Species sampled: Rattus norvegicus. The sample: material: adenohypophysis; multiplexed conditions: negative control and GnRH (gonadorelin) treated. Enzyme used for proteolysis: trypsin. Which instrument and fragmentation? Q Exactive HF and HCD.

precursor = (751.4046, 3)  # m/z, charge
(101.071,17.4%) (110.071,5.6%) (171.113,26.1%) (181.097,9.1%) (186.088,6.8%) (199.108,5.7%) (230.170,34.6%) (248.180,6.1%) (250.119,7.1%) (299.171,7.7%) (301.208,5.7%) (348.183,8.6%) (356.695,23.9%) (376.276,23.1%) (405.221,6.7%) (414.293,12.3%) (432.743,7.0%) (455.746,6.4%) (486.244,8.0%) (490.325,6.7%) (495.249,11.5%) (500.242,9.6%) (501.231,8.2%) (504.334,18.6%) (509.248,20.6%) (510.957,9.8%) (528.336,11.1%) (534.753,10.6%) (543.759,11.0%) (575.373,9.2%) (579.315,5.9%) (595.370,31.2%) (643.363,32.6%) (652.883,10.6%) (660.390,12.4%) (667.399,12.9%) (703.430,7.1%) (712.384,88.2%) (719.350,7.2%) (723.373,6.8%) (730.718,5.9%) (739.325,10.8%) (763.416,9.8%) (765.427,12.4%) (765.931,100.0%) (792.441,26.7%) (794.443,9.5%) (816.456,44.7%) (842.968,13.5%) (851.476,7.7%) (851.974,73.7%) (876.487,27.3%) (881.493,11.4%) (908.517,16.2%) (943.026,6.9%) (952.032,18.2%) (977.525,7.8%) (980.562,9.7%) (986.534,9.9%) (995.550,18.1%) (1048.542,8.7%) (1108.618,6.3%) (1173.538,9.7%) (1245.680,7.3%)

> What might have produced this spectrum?
- LGQSDPAPLQHQVDVYQK(+229.16): 99%

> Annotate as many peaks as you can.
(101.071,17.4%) [imm(Q)] (110.071,5.6%) [imm(H)] (171.113,26.1%) [b2+] (181.097,9.1%) [none] (186.088,6.8%) [none] (199.108,5.7%) [none] (230.170,34.6%) [intact tag] (248.180,6.1%) [none] (250.119,7.1%) [none] (299.171,7.7%) [b3+] (301.208,5.7%) [none] (348.183,8.6%) [none] (356.695,23.9%) [none] (376.276,23.1%) [y1+] (405.221,6.7%) [none] (414.293,12.3%) [none] (432.743,7.0%) [none] (455.746,6.4%) [none] (486.244,8.0%) [none] (490.325,6.7%) [none] (495.249,11.5%) [none] (500.242,9.6%) [none] (501.231,8.2%) [b5+] (504.334,18.6%) [y2+] (509.248,20.6%) [none] (510.957,9.8%) [none] (528.336,11.1%) [none] (534.753,10.6%) [none] (543.759,11.0%) [none] (575.373,9.2%) [none] (579.315,5.9%) [none] (595.370,31.2%) [none] (643.363,32.6%) [none] (652.883,10.6%) [none] (660.390,12.4%) [none] (667.399,12.9%) [y3+] (703.430,7.1%) [none] (712.384,88.2%) [none] (719.350,7.2%) [none] (723.373,6.8%) [none] (730.718,5.9%) [none] (739.325,10.8%) [none] (763.416,9.8%) [none] (765.427,12.4%) [none] (765.931,100.0%) [none] (792.441,26.7%) [y11++] (794.443,9.5%) [none] (816.456,44.7%) [none] (842.968,13.5%) [none] (851.476,7.7%) [none] (851.974,73.7%) [none] (876.487,27.3%) [y13++] (881.493,11.4%) [y5+] (908.517,16.2%) [none] (943.026,6.9%) [none] (952.032,18.2%) [none] (977.525,7.8%) [y15++] (980.562,9.7%) [y6+] (986.534,9.9%) [none] (995.550,18.1%) [none] (1048.542,8.7%) [none] (1108.618,6.3%) [y7+] (1173.538,9.7%) [none] (1245.680,7.3%) [y8+]

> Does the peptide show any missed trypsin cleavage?
The peptide contains none.